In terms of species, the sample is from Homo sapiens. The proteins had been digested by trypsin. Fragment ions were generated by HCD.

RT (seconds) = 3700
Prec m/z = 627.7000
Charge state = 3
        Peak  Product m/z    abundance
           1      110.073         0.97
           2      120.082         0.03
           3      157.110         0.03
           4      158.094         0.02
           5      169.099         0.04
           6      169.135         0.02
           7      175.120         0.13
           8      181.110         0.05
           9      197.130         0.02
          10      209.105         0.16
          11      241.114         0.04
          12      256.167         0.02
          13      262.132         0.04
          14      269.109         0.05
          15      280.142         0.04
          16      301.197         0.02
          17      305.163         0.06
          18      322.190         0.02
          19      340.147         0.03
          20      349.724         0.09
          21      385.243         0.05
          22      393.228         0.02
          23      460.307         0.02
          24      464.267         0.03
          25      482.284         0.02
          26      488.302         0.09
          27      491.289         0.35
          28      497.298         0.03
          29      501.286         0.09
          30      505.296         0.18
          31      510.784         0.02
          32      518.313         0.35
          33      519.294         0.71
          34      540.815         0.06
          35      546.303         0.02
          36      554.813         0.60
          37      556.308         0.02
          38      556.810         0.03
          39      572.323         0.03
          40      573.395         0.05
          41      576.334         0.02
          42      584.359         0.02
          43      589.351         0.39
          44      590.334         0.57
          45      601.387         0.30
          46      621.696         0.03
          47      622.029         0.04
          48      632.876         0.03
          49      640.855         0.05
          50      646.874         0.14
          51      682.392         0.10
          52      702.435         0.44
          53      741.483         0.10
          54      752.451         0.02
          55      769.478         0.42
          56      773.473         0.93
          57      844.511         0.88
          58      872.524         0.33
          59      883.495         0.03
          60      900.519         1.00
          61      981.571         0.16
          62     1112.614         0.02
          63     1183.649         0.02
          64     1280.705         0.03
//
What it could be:
- RAFILPAMHAALAPVFR (0.99)
PTMs: none; Theoretical neutral mass: 1880.0607 Da; Organism: Homo sapiens; Residues whose order the peaks leave open: R1-I4, P14-V15
Fragment ions: 110.073 immonium H, 120.082 immonium F, 157.110 y1-H2O, 158.094 y1-NH3, 169.099 internal PA, 169.135 internal PV-CO, 175.120 y1, 181.110 internal HA-CO, 197.130 internal PV, 209.105 internal HA, 241.114 internal MH-CO, 256.167 internal AAL, 269.109 internal MH, 280.142 internal HAA, 301.197 b5++, 305.163 y2-NH3, 322.190 y2, 340.147 internal AMH, 349.724 b6++, 385.243 b7++, 393.228 internal HAAL, 460.307 a4, 488.302 b4, 491.289 y9++, 501.286 y4-NH3, 510.784 b9-NH3++, 518.313 y4, 519.294 b9++, 546.303 b10-NH3++, 554.813 b10++, 556.810 y10++, 572.323 y5-NH3, 573.395 a5, 584.359 b5-NH3, 589.351 y5, 590.334 b11++, 601.387 b5, 621.696 precursor-H2O+++, 622.029 precursor-NH3+++, 640.855 y12++, 646.874 b12++, 682.392 b13++, 702.435 y6, 741.483 a7, 752.451 b7-NH3, 769.478 b7, 773.473 y7, 844.511 y8, 872.524 a8, 883.495 b8-NH3, 900.519 b8, 981.571 y9, 1112.614 y10, 1183.649 y11, 1280.705 y12